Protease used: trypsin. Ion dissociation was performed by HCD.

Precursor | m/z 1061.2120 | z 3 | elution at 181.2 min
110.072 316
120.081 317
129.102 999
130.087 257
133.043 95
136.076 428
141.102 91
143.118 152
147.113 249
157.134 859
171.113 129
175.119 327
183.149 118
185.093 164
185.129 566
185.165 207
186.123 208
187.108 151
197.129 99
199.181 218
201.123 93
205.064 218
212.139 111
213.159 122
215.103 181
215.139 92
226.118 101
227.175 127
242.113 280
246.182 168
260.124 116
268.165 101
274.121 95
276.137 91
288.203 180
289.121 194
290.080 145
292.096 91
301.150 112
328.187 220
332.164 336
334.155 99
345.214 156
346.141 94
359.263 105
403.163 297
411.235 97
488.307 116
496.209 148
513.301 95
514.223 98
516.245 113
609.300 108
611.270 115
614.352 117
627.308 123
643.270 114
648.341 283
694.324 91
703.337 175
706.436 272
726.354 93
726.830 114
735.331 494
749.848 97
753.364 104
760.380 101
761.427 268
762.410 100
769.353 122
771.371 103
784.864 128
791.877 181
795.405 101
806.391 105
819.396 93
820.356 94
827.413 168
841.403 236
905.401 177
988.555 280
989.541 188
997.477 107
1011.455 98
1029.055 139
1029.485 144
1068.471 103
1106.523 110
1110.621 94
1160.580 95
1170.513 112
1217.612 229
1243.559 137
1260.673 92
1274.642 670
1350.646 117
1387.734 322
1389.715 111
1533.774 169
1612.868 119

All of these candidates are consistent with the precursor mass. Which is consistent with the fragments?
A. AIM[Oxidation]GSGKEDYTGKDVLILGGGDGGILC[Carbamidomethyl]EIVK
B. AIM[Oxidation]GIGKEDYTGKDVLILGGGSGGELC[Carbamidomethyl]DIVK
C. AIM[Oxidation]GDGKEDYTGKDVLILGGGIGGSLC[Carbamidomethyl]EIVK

A
Matched b and y ions stand at 18 for A, 6 for B and 8 for C.

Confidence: near certain, 99%
Matched peaks:
y1 147.113
y2 246.182
y3 359.263
y4 488.307
y5 648.341
y6 761.427
y9 988.555
y11 1160.580
y12 1217.612
y13 1274.642
y14 1387.734
b2 185.129
b3 332.164
b9 905.401
b10 1068.471
b14++ 735.331
b15++ 784.864
b16++ 841.403
y1-H2O 129.102
y1-NH3 130.087
b3-CH4SO 268.165
b14-NH3++ 726.830
a2 157.134
int M[Oxidation]GS 292.096
int GKD 301.150
int DVL 328.187
int LC[Carbamidomethyl]E 403.163
int ILC[Carbamidomethyl]E 516.245
imm(C(cam)) 133.043
imm(Y) 136.076